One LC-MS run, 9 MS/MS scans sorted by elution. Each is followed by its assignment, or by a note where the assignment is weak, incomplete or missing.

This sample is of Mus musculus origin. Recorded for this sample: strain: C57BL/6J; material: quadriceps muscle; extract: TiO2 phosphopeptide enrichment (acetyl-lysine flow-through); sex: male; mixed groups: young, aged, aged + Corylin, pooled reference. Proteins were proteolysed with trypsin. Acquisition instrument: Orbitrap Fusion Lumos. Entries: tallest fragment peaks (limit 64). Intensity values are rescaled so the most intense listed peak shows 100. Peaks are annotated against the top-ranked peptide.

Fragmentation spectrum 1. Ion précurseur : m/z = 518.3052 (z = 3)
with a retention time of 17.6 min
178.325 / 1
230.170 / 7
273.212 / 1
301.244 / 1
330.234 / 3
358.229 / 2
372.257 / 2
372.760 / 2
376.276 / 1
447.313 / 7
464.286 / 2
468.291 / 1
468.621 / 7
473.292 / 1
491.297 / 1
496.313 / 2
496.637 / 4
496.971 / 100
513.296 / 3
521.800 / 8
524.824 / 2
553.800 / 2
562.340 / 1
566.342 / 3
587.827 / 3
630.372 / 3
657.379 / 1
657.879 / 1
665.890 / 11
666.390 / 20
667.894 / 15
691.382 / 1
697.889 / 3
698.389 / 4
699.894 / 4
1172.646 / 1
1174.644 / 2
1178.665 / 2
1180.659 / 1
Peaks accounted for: 376.276: y1; 447.313: y2; 562.340: y3; 691.382: y4; 524.824: y5++; 358.229: b1; 553.800: b5++; 330.234: a1; 496.971: precursor-CH4SO+++; 230.170: cleaved tag
ID: [TMT6plex]-QM[Oxidation]K[TMT6plex]EDAK[TMT6plex]
ID confidence: high
Molecular formula: C58[13C]12H120N13[15N]3O20S; Monoisotopic mass: 1551.8899 Da; Matched intensity: 53%; Cleavages seen: 6 of 6; Protein match: Troponin C, skeletal muscle (Tnnc2, P20801); Measured neutral mass: 1551.894 Da

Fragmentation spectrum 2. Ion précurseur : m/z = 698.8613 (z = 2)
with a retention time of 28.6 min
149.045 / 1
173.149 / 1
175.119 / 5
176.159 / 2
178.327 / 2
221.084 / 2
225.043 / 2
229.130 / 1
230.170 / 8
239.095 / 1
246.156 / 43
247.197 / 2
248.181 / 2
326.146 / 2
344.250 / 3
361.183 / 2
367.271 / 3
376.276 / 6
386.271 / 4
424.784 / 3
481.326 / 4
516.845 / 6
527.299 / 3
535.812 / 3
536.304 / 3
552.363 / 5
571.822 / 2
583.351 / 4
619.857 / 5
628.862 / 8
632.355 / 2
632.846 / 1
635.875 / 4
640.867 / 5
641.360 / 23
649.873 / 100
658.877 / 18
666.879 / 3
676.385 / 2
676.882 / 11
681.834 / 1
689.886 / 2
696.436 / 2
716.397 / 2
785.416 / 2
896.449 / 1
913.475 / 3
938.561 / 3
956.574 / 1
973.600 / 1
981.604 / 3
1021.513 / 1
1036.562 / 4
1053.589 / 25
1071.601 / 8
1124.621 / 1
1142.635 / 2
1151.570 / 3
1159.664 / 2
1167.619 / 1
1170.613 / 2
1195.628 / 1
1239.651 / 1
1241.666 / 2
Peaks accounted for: 175.119: y1; 246.156: y2; 361.183: y3; 716.397: y6; 386.271: b1; 1151.570: b7; 229.130: y2-NH3; 785.416: y7-H3PO4; 913.475: y8-H3PO4; 583.351: b3-H3PO4; 696.436: b4-H3PO4; 938.561: b6-H3PO4; 1053.589: b7-H3PO4; 527.299: b7-H3PO4++; 1124.621: b8-H3PO4; 649.873: precursor-H3PO4++; 230.170: cleaved tag
ID: [TMT6plex]-RQS[Phospho]LIEDAR
ID confidence: very high
Molecular formula: C52[13C]4H99N17[15N]O21P; Monoisotopic mass: 1395.7074 Da; Matched intensity: 56%; Cleavages seen: 5 of 8; Measured neutral mass: 1395.708 Da

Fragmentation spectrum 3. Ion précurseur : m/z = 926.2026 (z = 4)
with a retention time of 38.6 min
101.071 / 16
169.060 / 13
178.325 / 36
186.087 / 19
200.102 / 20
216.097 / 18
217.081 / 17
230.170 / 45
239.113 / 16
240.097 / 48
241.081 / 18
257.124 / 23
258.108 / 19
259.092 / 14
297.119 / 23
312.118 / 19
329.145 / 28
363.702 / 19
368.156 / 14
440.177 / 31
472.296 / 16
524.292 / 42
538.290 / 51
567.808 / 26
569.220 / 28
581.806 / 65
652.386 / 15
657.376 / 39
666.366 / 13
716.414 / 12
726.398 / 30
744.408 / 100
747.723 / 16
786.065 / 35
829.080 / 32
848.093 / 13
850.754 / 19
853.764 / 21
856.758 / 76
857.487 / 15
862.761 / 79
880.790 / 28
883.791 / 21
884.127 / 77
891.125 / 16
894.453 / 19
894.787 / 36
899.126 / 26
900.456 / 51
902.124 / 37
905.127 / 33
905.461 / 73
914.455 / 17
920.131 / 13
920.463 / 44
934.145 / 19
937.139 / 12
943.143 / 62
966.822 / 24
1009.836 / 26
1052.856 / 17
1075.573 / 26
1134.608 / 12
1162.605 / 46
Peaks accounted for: 472.296: b2; 657.376: b4; 744.408: b5; 1075.573: b8; 538.290: b8++; 1162.605: b9; 581.806: b9++; 857.487: b12++; 666.366: b15+++; 747.723: b17+++; 786.065: b18+++; 829.080: b19+++; 862.761: b20+++; 900.456: b21+++; 943.143: b22+++; 966.822: b23+++; 1009.836: b24+++; 216.097: y2-H2O; 217.081: y2-NH3; 726.398: b5-H2O; 716.414: a5; 1134.608: a9; 329.145: QAE internal; 101.071: imm. Q; 230.170: cleaved tag
ID: [TMT6plex]-LEGQSPPHSPPK[TMT6plex]GPEEDDETIQAEQQQGQS
ID confidence: very high
Molecular formula: C150[13C]8H247N41[15N]2O59; Monoisotopic mass: 3700.7858 Da; Matched intensity: 45%; Cleavages seen: 15 of 29; Protein match: Evolutionarily conserved signaling intermediate in Toll pathway, mitochondrial (Ecsit, Q9QZH6); Measured neutral mass: 3700.781 Da

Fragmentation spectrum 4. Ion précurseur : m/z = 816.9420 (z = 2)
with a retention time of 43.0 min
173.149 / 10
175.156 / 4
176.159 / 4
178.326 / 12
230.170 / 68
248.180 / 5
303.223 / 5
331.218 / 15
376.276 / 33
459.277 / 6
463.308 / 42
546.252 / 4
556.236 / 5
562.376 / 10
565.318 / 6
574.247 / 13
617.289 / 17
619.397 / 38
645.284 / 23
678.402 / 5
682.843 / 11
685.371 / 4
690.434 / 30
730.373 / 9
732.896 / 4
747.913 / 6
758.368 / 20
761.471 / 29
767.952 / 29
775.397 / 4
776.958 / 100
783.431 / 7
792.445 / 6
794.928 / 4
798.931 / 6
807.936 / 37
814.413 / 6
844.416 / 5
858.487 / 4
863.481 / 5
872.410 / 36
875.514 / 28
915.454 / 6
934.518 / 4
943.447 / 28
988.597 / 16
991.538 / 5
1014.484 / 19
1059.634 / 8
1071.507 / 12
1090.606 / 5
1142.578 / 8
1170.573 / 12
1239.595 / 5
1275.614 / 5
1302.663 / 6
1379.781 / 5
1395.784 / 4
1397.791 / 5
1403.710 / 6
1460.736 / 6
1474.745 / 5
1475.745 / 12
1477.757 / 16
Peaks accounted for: 376.276: y1; 463.308: y2; 562.376: y3; 619.397: y4; 690.434: y5; 761.471: y6; 875.514: y7; 988.597: y8; 1059.634: y9; 1302.663: y10; 331.218: b1; 574.247: b2; 645.284: b3; 758.368: b4; 872.410: b5; 943.447: b6; 1014.484: b7; 1071.507: b8; 1170.573: b9; 858.487: y7-NH3; 556.236: b2-H2O; 1239.595: b10-H2O; 303.223: a1; 546.252: a2; 617.289: a3; 730.373: a4; 844.416: a5; 915.454: a6; 1142.578: a9; 767.952: precursor-H3PO4++; 807.936: precursor-H2O++; 230.170: cleaved tag
ID: [TMT6plex]-TY[Phospho]ALNAAGVSK[TMT6plex]
ID confidence: very high
Molecular formula: C64[13C]8H120N15[15N]2O23P; Monoisotopic mass: 1631.8690 Da; Matched intensity: 68%; Cleavages seen: 10 of 10; Protein match: Titin (Ttn, A2ASS6); Measured neutral mass: 1631.869 Da

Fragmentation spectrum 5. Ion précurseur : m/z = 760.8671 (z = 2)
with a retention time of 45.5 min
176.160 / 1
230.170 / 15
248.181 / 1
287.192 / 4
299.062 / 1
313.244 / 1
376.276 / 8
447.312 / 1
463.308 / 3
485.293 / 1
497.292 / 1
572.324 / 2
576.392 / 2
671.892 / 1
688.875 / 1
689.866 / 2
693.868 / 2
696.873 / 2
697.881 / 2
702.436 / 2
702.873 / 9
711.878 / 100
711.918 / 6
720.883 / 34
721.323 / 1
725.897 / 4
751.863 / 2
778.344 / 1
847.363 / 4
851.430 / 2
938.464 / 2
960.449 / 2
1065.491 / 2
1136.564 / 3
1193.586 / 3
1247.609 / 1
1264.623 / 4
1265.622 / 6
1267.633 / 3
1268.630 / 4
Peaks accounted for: 376.276: y1; 463.308: y2; 576.392: y3; 287.192: b1; 485.293: b3; 572.324: b4; 721.323: b5; 778.344: b6; 702.436: y5-H3PO4; 851.430: y6-H3PO4; 938.464: y7-H3PO4; 1136.564: y9-H3PO4; 847.363: b7-H3PO4; 960.449: b8-H3PO4; 711.878: precursor-H3PO4++; 751.863: precursor-H2O++; 230.170: cleaved tag
ID: [TMT6plex]-GPTSC[Methylthio]GS[Phospho]LSK[TMT6plex]
ID confidence: very high
Molecular formula: C54[13C]8H108N13[15N]2O22PS2; Monoisotopic mass: 1519.7181 Da; Matched intensity: 62%; Cleavages seen: 8 of 9; Protein match: Rho guanine nucleotide exchange factor 6 (Arhgef6, Q8K4I3); Measured neutral mass: 1519.720 Da

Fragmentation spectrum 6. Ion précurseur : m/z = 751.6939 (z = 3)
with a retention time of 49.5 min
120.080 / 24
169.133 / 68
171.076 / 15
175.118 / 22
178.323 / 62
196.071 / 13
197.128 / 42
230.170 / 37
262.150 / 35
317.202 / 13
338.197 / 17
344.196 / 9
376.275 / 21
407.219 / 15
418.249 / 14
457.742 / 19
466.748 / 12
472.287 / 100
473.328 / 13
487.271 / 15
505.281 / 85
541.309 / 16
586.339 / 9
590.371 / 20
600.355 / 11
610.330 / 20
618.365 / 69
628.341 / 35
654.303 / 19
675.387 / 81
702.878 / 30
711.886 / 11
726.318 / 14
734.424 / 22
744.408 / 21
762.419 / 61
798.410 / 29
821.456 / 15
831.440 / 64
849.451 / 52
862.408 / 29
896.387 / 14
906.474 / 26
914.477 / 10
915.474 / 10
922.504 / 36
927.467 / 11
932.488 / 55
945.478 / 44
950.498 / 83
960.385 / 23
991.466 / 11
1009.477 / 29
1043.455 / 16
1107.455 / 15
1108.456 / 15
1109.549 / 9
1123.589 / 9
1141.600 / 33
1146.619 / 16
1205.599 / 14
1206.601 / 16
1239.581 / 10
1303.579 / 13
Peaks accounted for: 175.118: y1; 262.150: y2; 472.287: y4; 726.318: y6; 960.385: y8; 1107.455: y9; 1303.579: y11; 317.202: b1; 418.249: b2; 505.281: b3; 618.365: b4; 675.387: b5; 762.419: b6; 849.451: b7; 950.498: b8; 1146.619: b10; 541.309: y5-H3PO4; 628.341: y6-H3PO4; 862.408: y8-H3PO4; 896.387: y8-CH4SO; 1009.477: y9-H3PO4; 1043.455: y9-CH4SO; 1205.599: y11-H3PO4; 1239.581: y11-CH4SO; 487.271: b3-H2O; 600.355: b4-H2O; 744.408: b6-H2O; 831.440: b7-H2O; 932.488: b8-H2O; 590.371: a4; 734.424: a6; 821.456: a7; 922.504: a8; 169.133: PV-CO internal; 197.128: PV internal; 344.196: PVF internal; 120.080: imm. F; 230.170: cleaved tag; 1108.456: y9 iso1; 1206.601: y11-H3PO4 iso1
ID: [TMT6plex]-STSIGSSTPVFSM[Oxidation]SS[Phospho]PISR
ID confidence: high
Molecular formula: C89[13C]4H155N23[15N]O36PS; Monoisotopic mass: 2252.0599 Da; Matched intensity: 74%; Cleavages seen: 14 of 18; Protein match: Adhesion G protein-coupled receptor F5 (Adgrf5, G5E8Q8); Measured neutral mass: 2252.060 Da

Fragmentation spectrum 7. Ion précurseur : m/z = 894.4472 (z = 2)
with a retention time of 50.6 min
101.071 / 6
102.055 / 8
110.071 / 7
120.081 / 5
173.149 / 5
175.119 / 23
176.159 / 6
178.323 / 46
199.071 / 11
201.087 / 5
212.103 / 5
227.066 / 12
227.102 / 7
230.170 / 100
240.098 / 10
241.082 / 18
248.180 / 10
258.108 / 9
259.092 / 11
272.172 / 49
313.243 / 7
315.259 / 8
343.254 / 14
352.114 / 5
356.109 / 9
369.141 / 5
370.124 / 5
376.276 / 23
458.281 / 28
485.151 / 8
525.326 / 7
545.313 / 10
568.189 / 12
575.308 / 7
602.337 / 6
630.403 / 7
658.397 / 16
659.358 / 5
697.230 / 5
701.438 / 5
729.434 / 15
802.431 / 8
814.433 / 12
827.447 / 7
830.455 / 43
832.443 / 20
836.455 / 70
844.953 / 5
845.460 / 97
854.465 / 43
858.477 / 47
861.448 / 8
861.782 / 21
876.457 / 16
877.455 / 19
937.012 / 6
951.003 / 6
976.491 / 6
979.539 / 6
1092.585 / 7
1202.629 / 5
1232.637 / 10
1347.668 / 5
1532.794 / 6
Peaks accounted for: 175.119: y1; 272.172: y2; 343.254: b1; 458.281: b2; 545.313: b3; 658.397: b4; 729.434: b5; 858.477: b6; 1092.585: b8; 575.308: b9++; 832.443: y8-H3PO4; 1232.637: y12-H3PO4; 1347.668: y13-H3PO4; 315.259: a1; 630.403: a4; 701.438: a5; 845.460: precursor-H3PO4++; 102.055: imm. E; 110.071: imm. H; 230.170: cleaved tag
ID: [TMT6plex]-LDSLAEPHGLSS[Phospho]PR
ID confidence: high
Alternative assignments: [TMT6plex]-LDSLAEPHGLS[Phospho]SPR [very low]
The peaks do not settle the modification site.
Molecular formula: C71[13C]4H124N20[15N]O27P; Monoisotopic mass: 1786.8818 Da; Matched intensity: 47%; Cleavages seen: 10 of 13; Protein match: Rho guanine nucleotide exchange factor 5 (Arhgef5, E9Q7D5); Measured neutral mass: 1786.880 Da

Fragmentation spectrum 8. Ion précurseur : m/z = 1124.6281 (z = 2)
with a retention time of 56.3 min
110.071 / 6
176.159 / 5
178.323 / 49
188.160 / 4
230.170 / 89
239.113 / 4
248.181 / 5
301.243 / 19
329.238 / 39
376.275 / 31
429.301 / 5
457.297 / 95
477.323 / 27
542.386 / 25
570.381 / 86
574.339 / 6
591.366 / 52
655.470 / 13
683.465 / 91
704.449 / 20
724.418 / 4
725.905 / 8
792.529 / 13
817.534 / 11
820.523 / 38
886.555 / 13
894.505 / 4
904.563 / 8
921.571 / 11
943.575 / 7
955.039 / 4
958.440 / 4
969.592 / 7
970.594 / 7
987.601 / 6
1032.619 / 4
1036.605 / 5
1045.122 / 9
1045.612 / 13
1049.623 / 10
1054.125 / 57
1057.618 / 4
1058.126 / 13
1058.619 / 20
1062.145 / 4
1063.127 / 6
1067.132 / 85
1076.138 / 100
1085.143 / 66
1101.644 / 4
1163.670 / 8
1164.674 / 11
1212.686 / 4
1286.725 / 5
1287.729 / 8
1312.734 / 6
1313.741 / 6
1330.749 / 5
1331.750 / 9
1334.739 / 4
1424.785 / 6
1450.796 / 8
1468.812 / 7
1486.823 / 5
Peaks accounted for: 376.275: y1; 477.323: y2; 591.366: y3; 704.449: y4; 817.534: y5; 329.238: b1; 457.297: b2; 570.381: b3; 683.465: b4; 820.523: b5; 921.571: b6; 1049.623: b7; 1163.670: b8; 574.339: y3-NH3; 886.555: y6-H3PO4; 987.601: y7-H3PO4; 1101.644: y8-H3PO4; 1330.749: y10-H3PO4; 301.243: a1; 429.301: a2; 542.386: a3; 655.470: a4; 792.529: a5; 239.113: HT internal; 110.071: imm. H; 230.170: cleaved tag; 1164.674: b8 iso1
ID: [TMT6plex]-VQLLHTQNTS[Phospho]LINTK[TMT6plex]
ID confidence: low
Alternative assignments: [TMT6plex]-VQLLHTQNT[Phospho]SLINTK[TMT6plex] [low]
The peaks do not settle the modification site.
Measured neutral mass: 2247.242 Da

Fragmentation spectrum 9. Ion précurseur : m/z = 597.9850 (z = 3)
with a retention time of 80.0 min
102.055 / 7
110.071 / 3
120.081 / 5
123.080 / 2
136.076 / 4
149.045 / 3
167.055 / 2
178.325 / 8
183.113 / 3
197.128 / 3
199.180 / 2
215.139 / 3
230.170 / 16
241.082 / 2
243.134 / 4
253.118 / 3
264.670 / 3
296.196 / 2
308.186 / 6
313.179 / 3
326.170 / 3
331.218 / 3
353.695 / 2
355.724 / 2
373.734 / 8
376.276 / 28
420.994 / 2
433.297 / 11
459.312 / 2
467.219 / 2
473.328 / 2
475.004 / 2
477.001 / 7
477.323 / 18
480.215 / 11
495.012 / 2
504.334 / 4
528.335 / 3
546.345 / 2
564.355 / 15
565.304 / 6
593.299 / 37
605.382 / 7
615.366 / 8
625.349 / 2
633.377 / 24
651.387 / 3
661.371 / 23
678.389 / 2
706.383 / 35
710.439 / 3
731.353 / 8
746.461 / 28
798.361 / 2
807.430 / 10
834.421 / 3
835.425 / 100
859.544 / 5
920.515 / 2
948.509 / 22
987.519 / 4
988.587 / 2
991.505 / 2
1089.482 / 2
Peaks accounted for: 376.276: y1; 477.323: y2; 564.355: y3; 731.353: y4; 331.218: b1; 480.215: b2; 593.299: b3; 706.383: b4; 835.425: b5; 948.509: b6; 459.312: y2-H2O; 546.345: y3-H2O; 633.377: y4-H3PO4; 746.461: y5-H3PO4; 373.734: y5-H3PO4++; 859.544: y6-H3PO4; 988.587: y7-H3PO4; 565.304: a3; 678.389: a4; 807.430: a5; 920.515: a6; 215.139: LE-CO internal; 243.134: LE internal; 102.055: imm. E; 230.170: cleaved tag
ID: [TMT6plex]-TC[Methylthio]ILEILS[Phospho]STK[TMT6plex]
ID confidence: very high
Molecular formula: C69[13C]8H137N14[15N]2O25PS2; Monoisotopic mass: 1790.9329 Da; Matched intensity: 72%; Cleavages seen: 10 of 10; Protein match: Titin (Ttn, A2ASS6); Measured neutral mass: 1790.933 Da